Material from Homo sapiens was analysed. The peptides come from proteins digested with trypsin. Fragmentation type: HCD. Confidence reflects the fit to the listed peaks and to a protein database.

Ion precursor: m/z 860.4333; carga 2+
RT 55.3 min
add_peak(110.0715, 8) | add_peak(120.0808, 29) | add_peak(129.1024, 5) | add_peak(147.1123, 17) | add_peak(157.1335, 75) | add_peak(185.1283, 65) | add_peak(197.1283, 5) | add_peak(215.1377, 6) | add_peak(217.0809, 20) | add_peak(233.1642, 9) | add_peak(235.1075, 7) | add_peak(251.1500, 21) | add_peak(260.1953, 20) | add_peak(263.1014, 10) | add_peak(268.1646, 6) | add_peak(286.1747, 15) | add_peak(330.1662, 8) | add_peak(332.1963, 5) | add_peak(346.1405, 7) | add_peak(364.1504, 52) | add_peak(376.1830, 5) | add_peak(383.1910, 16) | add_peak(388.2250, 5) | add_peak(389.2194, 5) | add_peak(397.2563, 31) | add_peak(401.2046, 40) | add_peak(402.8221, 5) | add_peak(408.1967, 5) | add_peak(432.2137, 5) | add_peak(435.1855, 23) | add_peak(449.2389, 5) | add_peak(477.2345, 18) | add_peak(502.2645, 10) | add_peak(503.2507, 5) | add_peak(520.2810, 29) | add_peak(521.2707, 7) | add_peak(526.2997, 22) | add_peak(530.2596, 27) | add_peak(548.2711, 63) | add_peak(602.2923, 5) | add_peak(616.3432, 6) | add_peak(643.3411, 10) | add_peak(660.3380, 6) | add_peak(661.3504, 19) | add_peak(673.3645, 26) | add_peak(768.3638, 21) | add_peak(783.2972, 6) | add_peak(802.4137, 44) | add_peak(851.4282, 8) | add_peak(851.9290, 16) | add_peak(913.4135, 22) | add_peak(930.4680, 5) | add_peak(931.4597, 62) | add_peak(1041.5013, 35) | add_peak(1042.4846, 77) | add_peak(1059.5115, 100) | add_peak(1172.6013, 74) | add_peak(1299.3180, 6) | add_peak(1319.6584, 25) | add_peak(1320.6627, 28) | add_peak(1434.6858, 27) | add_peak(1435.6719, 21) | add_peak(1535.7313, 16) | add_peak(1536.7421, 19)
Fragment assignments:
m/z 147.11: y1
m/z 260.20: y2
m/z 397.26: y3
m/z 526.30: y4
m/z 673.36: y5
m/z 802.41: y6
m/z 931.46: y7
m/z 1059.51: y8
m/z 530.26: y8^2+
m/z 1172.60: y9
m/z 1319.66: y10
m/z 660.34: y10^2+
m/z 1434.69: y11
m/z 1535.73: y12
m/z 768.36: y12^2+
m/z 185.13: b2
m/z 286.17: b3
m/z 401.20: b4
m/z 548.27: b5
m/z 661.35: b6
m/z 129.10: y1-H2O
m/z 1041.50: y8-H2O
m/z 1042.48: y8-NH3
m/z 268.16: b3-H2O
m/z 383.19: b4-H2O
m/z 643.34: b6-H2O
m/z 157.13: a2
m/z 851.43: precursor-H2O^2+
m/z 851.93: precursor-NH3^2+
m/z 197.13: int(LT-H2O)
m/z 215.14: int(LT)
m/z 217.08: int(TD)
m/z 235.11: int(DF-CO)
m/z 251.15: int(HL)
m/z 263.10: int(DF)
m/z 330.17: int(LTD)
m/z 346.14: int(TDF-H2O)
m/z 364.15: int(TDF)
m/z 389.22: int(FIQ)
m/z 477.23: int(LTDF)
m/z 110.07: imm(H)
m/z 120.08: imm(F)
m/z 1320.66: y10 iso1
m/z 1536.74: y12 iso1
Peptide: ALTDFIQEEFQ(deam)HLK
Match confidence: firm
Other possibilities: none
Modifications: deamidation on Q11; Error: +0.3 ppm; Explained intensity: 87%; From protein: Tafazzin (TAFAZZIN, Q16635); Protein positions: 235-248; Stretches of unproven order: A1-L2